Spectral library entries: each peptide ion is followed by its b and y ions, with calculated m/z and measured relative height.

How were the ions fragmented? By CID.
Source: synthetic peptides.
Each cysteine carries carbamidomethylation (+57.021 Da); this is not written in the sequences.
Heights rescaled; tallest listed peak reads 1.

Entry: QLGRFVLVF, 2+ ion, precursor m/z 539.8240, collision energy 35
457.285:1.000 (b8²⁺)
814.493:0.263 (b7)
407.750:0.159 (b7²⁺)
265.155:0.132 (y2)
913.562:0.119 (b8)
701.409:0.085 (b6)
166.086:0.079 (y1)
837.498:0.066 (y7)
378.239:0.035 (y3)
242.150:0.019 (b2)
455.272:0.014 (b4)
602.341:0.008 (b5)
351.208:0.008 (b6²⁺)
477.307:0.007 (y4)
780.477:0.006 (y6)
228.140:0.005 (b4²⁺)
950.582:0.005 (y8)
624.376:0.005 (y5)
475.795:0.005 (y8²⁺)
419.253:0.002 (y7²⁺)
390.742:0.002 (y6²⁺)
299.171:0.001 (b3)
301.674:0.001 (b5²⁺)

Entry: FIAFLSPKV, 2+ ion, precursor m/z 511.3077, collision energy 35
761.456:1.000 (y7)
261.160:0.318 (b2)
430.266:0.221 (y4)
690.419:0.174 (y6)
543.350:0.140 (y5)
592.349:0.137 (b5)
332.197:0.108 (b3)
479.265:0.096 (b4)
343.234:0.069 (y3)
679.381:0.046 (b6)
904.529:0.030 (b8)
246.181:0.016 (y2)
874.540:0.011 (y8)
437.773:0.007 (y8²⁺)
381.231:0.005 (y7²⁺)
776.434:0.005 (b7)
345.713:0.001 (y6²⁺)

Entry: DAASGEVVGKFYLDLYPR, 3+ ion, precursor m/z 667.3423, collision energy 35
907.478:1.000 (y16²⁺)
871.959:0.947 (y15²⁺)
548.319:0.667 (y4)
783.396:0.635 (b15²⁺)
435.235:0.578 (y3)
828.443:0.477 (y14²⁺)
776.430:0.446 (y6)
726.854:0.421 (b14²⁺)
735.411:0.371 (y12²⁺)
612.798:0.342 (b12²⁺)
636.343:0.319 (y10²⁺)
685.877:0.304 (y11²⁺)
630.273:0.279 (b7)
729.341:0.232 (b8)
914.458:0.208 (b10)
531.205:0.190 (b6)
531.267:0.190 (b11²⁺)
272.172:0.186 (y2)
864.928:0.174 (b16²⁺)
607.832:0.172 (y9²⁺)
1061.526:0.167 (b11)
388.719:0.154 (y6²⁺)
799.932:0.150 (y13²⁺)
457.733:0.147 (b10²⁺)
786.363:0.143 (b9)
470.250:0.125 (y7²⁺)
543.785:0.121 (y8²⁺)
913.454:0.117 (b17²⁺)
939.493:0.108 (y7)
1224.589:0.107 (b12)
402.162:0.103 (b5)
258.108:0.097 (b3)
1086.562:0.087 (y8)
345.140:0.086 (b4)
942.996:0.077 (y17²⁺)
663.346:0.067 (y5)
332.177:0.033 (y5²⁺)
1452.701:0.008 (b14)
218.121:0.008 (y3²⁺)
187.071:0.008 (b2)
1271.678:0.005 (y10)
669.340:0.003 (b13²⁺)
1214.657:0.002 (y9)
1337.674:0.002 (b13)
1598.858:0.001 (y13)

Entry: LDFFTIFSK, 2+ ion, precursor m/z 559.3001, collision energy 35
889.482:1.000 (y7)
595.345:0.483 (y5)
742.413:0.458 (y6)
229.118:0.342 (b2)
445.245:0.232 (y7²⁺)
381.213:0.198 (y3)
376.187:0.192 (b3)
494.297:0.148 (y4)
1004.509:0.102 (y8)
523.255:0.091 (b4)
737.387:0.059 (b6)
234.145:0.057 (y2)
884.455:0.056 (b7)
624.303:0.053 (b5)
971.487:0.015 (b8)

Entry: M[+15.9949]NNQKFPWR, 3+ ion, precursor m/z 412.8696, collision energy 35
458.251:1.000 (y3)
376.129:0.749 (b3)
390.179:0.266 (b6²⁺)
229.629:0.186 (y3²⁺)
632.282:0.176 (b5)
545.283:0.153 (y8²⁺)
605.319:0.132 (y4)
303.163:0.097 (y4²⁺)
488.262:0.084 (y7²⁺)
361.198:0.071 (y2)
504.187:0.067 (b4)
316.645:0.060 (b5²⁺)
367.211:0.043 (y5²⁺)
262.086:0.040 (b2)
431.240:0.036 (y6²⁺)
779.350:0.029 (b6)
175.119:0.015 (y1)
438.705:0.007 (b7²⁺)
531.745:0.005 (b8²⁺)
181.103:0.003 (y2²⁺)
733.414:0.002 (y5)